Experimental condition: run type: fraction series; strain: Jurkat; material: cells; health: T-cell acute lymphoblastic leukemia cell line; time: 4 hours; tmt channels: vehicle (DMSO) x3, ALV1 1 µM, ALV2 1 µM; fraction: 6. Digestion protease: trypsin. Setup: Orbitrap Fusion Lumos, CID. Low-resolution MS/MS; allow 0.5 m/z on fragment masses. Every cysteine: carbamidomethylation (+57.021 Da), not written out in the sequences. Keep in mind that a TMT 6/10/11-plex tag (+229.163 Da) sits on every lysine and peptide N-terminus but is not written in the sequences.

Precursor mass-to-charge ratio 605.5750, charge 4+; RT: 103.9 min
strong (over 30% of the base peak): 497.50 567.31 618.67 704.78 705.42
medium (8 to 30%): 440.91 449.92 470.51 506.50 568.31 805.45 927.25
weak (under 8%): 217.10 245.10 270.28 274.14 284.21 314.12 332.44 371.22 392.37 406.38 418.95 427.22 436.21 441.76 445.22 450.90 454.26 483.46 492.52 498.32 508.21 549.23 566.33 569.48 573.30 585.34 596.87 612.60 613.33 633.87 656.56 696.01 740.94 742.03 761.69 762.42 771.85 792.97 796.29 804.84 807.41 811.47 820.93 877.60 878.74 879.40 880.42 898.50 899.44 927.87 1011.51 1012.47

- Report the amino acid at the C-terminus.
  Arginine [R].

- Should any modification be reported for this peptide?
  Modifications to report: none.

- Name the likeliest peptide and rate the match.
  HSLPFSLPSQMEPRPDVPR
Confidence: 99%

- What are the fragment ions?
  371.22 y3; 406.38 b5²⁺; 418.95 y7²⁺; 440.91 b6-H2O²⁺; 449.92 b6²⁺; 470.51 y12³⁺; 483.46 y8²⁺; 506.50 b7²⁺; 567.31 b3; 568.31 b3 13C; 618.67 y16³⁺; 656.56 y11²⁺; 704.78 y12²⁺; 761.69 y13²⁺; 804.84 y14²⁺; 878.74 y15²⁺; 927.25 y16²⁺; 1011.51 b7; 1012.47 b7 13C

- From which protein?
  E3 ubiquitin-protein ligase CBL (CBL, P22681), residues 618 to 636.

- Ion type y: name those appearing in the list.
  y3, y7, y8, y11, y12, y13, y14, y15 and y16.

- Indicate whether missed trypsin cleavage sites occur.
  No missed sites.

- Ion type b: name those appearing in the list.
  b3, b5, b6 and b7.